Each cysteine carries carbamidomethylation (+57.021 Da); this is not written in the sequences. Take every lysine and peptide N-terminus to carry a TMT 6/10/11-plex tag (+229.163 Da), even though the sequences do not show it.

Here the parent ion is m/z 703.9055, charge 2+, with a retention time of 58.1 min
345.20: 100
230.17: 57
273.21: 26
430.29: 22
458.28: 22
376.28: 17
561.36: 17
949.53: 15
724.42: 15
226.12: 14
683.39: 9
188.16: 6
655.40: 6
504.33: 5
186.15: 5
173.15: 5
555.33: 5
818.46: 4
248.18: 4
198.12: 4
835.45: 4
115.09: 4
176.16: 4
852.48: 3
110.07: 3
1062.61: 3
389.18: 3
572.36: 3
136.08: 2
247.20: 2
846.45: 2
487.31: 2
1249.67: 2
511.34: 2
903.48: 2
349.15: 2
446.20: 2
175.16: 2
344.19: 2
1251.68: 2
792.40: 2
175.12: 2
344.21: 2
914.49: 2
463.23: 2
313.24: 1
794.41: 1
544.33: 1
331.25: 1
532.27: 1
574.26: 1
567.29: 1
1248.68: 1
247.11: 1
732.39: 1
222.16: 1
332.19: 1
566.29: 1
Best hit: DLPQYGQK - near certain
Modified residues: only the fixed ones; Formula: C58[13C]8H105N13[15N]2O18; Precursor error: -0.5 ppm; Matched intensity: 79%; Bond coverage: 7 of 7; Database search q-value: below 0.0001; Observed mass: 1405.796 Da; Residues whose order the peaks leave open: none
Ion assignments: 136.08 -> imm. Y, 198.12 -> internal PQ-CO, 226.12 -> internal PQ, 230.17 -> intact tag, 345.20 -> b1, 349.15 -> internal QYG, 376.28 -> y1, 389.18 -> internal PQY, 430.29 -> a2, 446.20 -> internal PQYG, 458.28 -> b2, 487.31 -> y2-NH3, 504.33 -> y2, 544.33 -> y3-NH3, 555.33 -> b3, 561.36 -> y3, 574.26 -> internal PQYGQ, 655.40 -> a4, 683.39 -> b4, 724.42 -> y4, 818.46 -> a5, 835.45 -> y5-NH3, 846.45 -> b5, 852.48 -> y5, 903.48 -> b6, 949.53 -> y6, 1062.61 -> y7

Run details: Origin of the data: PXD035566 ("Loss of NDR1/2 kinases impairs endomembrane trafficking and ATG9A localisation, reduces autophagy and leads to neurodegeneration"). The origin of the sample is Mus musculus. Conditions of this sample: strain: C57BL/6J background; material: hippocampus; time: postnatal day 20; extract: total proteome (phospho-enrichment flow-through), high-pH reversed-phase fraction; tmt mix: 5 control and 5 Ndr1/2 double knockout hippocampi; fraction: high-pH fraction 4. The proteins were cleaved with trypsin. Measured on Orbitrap Eclipse (HCD).